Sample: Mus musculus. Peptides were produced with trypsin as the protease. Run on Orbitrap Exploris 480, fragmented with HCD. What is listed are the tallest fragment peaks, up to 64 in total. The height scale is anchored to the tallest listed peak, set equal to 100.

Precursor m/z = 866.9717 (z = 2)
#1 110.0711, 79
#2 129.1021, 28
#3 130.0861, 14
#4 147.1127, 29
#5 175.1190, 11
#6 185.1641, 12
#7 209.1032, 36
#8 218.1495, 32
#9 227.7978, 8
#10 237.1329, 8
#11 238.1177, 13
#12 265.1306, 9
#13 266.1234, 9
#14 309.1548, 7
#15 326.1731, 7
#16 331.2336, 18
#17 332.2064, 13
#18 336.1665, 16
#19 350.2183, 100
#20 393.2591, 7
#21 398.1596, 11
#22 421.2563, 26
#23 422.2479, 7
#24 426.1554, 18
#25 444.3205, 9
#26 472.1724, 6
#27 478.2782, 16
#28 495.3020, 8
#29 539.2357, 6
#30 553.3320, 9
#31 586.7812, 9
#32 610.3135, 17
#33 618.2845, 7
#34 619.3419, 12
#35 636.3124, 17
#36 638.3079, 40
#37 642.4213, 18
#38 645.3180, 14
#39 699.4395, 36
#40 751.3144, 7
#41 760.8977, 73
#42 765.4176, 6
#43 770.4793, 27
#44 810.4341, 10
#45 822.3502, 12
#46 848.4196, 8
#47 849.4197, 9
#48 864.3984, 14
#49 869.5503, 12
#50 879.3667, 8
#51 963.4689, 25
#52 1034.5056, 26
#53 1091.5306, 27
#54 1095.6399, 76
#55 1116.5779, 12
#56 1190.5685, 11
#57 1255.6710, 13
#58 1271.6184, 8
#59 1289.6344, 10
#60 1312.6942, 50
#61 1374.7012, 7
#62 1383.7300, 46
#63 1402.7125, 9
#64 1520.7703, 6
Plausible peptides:
  IVHAGC[+57.0215]PEVAGPTLLAK (99%)
Molecular formula: C77H129N21O22S | Theoretical neutral mass: 1731.9342 Da | Bond coverage: 14 of 16 | Taxon: Mus musculus | Precursor neutral mass: 1731.929 Da
Interpreted peaks:
110.0711,immonium H
129.1021,y1-18
130.0861,y1-17
147.1127,y1
185.1641,a2
209.1032,int HA
218.1495,y2
237.1329,int VH
266.1234,int HAG
326.1731,int PEV
331.2336,y3
332.2064,b3-18
350.2183,b3
393.2591,a4
421.2563,b4
426.1554,int HAGC[+57.0215]
444.3205,y4
478.2782,b5
610.3135,a6
636.3124,b13-18(2+)
638.3079,b6
642.4213,y6
645.3180,b13(2+)
699.4395,y7
760.8977,y15(2+)
770.4793,y8
810.4341,y16(2+)
864.3984,b8
869.5503,y9
963.4689,b9
1034.5056,b10
1091.5306,b11
1095.6399,y11
1255.6710,y12
1271.6184,b13-18
1289.6344,b13
1312.6942,y13
1383.7300,y14
1402.7125,b14